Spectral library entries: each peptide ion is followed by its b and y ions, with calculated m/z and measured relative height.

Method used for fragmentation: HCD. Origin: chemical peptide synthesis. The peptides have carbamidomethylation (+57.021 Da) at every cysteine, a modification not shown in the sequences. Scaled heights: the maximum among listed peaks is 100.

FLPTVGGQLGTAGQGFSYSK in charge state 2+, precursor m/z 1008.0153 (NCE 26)
147.113	2	y1
234.145	6	y2
261.160	6	b2
358.213	1	b3
397.208	4	y3
459.260	2	b4
484.240	9	y4
523.251	1	y10++
558.329	3	b5
615.350	2	b6
631.309	2	y5
672.372	1	b7
688.330	8	y6
729.355	1	y15++
778.889	3	y16++
800.430	3	b8
816.389	2	y7
829.413	1	y17++
873.410	11	y8
877.939	100	y18++
913.514	3	b9
934.481	3	y19++
944.447	8	y9
970.536	1	b10
1045.495	5	y10
1071.583	1	b11
1102.516	21	y11
1142.620	1	b12
1215.600	10	y12
1343.659	3	y13
1400.680	6	y14
1457.702	22	y15
1531.790	1	b16
1556.770	4	y16
1657.818	1	y17
1754.871	4	y18

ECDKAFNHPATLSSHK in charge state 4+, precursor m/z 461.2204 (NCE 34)
147.113	21	y1
186.106	3	y3++
229.622	12	y4++
280.824	3	y8+++
284.172	33	y2
286.164	5	y5++
290.081	4	b2
371.204	27	y3
372.206	6	y7++
376.158	1	b6++
420.732	18	y8++
458.236	100	y4
489.262	3	y9++
501.709	8	b8++
518.267	4	y14+++
546.283	2	y10++
550.235	3	b9++
565.923	5	b15+++
571.320	20	y5
571.611	2	y15+++
585.753	4	b10++
619.817	5	y11++
636.277	5	b11++
655.336	9	y12++
672.367	27	y6
743.405	12	y7
751.308	2	b6
840.457	17	y8
865.351	1	b7
1002.410	4	b8

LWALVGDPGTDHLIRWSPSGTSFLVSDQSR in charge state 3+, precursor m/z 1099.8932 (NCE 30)
175.119	10	y1
300.171	22	b2
371.208	46	b3
390.210	21	y3
484.292	9	b4
583.360	5	b5
592.269	4	y5
951.489	5	y8
961.990	4	y17++
1018.532	4	y18++
1087.061	47	y19++
1223.609	6	y22++
1272.135	100	y23++
1358.160	18	y25++
1380.675	6	y13
1407.694	14	y26++
1464.236	5	y27++
1499.755	5	y28++

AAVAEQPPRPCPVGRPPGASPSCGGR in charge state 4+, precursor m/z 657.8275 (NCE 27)
143.081	10	b2
175.119	1	y1
242.150	15	b3
313.187	5	b4
317.142	1	y6++
442.230	3	b5
509.277	1	b10++
521.740	1	y11++
570.288	4	b6
622.305	5	y18+++
628.302	1	y13++
637.819	2	b12++
654.656	4	y19+++
687.007	82	y20+++
687.353	91	b13++
726.362	1	y15++
727.372	1	b22+++
729.693	31	y21+++
772.708	53	y22+++
796.387	100	y23+++
829.409	29	y24+++
853.089	2	y25+++
854.904	2	y17++
1042.474	1	y11

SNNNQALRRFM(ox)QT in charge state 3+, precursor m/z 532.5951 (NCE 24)
120.066	7	y1
202.082	30	b2
248.124	2	y2
316.125	2	b3
395.159	1	y3
427.719	3	y6++
430.168	2	b4
484.261	4	y7++
519.779	15	y8++
527.779	1	b9++
558.227	1	b5
583.809	13	y9++
601.313	1	b10++
640.830	27	y10++
674.831	4	b11++
697.852	100	y11++
738.860	7	b12++
754.873	12	y12++

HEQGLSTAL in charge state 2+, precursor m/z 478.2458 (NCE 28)
132.102	100	y1
203.139	73	y2
226.598	2	b4++
267.109	14	b2
283.140	33	b5++
304.187	6	y3
326.656	6	b6++
391.219	4	y4
395.167	8	b3
412.698	2	b8++
452.189	57	b4
565.273	95	b5
652.305	37	b6
753.353	66	b7
824.390	77	b8